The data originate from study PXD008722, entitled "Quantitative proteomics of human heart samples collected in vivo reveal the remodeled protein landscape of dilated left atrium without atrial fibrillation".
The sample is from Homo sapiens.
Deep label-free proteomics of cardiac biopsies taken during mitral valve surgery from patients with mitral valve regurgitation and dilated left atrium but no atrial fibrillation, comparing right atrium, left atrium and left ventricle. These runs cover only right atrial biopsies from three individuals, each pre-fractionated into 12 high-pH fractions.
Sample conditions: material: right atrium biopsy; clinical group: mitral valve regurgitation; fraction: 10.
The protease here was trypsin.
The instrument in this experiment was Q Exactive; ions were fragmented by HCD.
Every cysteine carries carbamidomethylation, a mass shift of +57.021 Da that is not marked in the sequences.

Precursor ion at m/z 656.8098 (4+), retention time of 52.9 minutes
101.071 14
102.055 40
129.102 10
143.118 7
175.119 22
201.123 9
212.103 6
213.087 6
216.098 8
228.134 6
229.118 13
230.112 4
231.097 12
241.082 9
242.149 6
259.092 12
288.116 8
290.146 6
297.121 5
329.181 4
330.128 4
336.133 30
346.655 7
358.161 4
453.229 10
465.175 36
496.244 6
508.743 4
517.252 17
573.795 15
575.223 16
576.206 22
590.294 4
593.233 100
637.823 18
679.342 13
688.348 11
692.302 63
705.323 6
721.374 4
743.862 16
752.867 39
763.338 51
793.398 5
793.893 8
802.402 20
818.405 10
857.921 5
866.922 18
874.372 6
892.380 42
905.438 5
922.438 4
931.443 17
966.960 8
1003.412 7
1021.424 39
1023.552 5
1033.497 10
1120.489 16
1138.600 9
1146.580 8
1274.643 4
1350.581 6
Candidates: {"KKM[Oxidation]DADLSQLQTEVEEAVQ[Deamidated]ECR": 0.80}
Fragment annotation: imm. Q at 101.071, imm. E at 102.055, b2++ at 129.102, y1 at 175.119, internal LS at 201.123, internal QT-H2O at 212.103, internal TE-H2O at 213.087, internal SQ at 216.098, internal DL at 229.118, internal QT at 230.112, internal TE at 231.097, internal EE-H2O at 241.082, internal QL at 242.149, internal EE at 259.092, y4-H2O++ at 288.116, y4++ at 297.121, internal LSQ at 329.181, internal EEA at 330.128, y5++ at 346.655, internal EVE at 358.161, b9-NH3++ at 508.743, b9++ at 517.252, b10++ at 573.795, y4-H2O at 575.223, y4-NH3 at 576.206, b5 at 590.294, y4 at 593.233, b11++ at 637.823, b12-H2O++ at 679.342, b12++ at 688.348, y5 at 692.302, b6 at 705.323, b13-H2O++ at 743.862, b13++ at 752.867, y6 at 763.338, b14-H2O++ at 793.398, b14-NH3++ at 793.893, b14++ at 802.402, b7 at 818.405, b15-H2O++ at 857.921, b15++ at 866.922, y7-H2O at 874.372, y7 at 892.380, b8 at 905.438, b16-H2O++ at 922.438, b16++ at 931.443, b17++ at 966.960, y8-H2O at 1003.412, y8 at 1021.424, b9 at 1033.497, y9 at 1120.489, b10 at 1146.580, b11 at 1274.643, y11 at 1350.581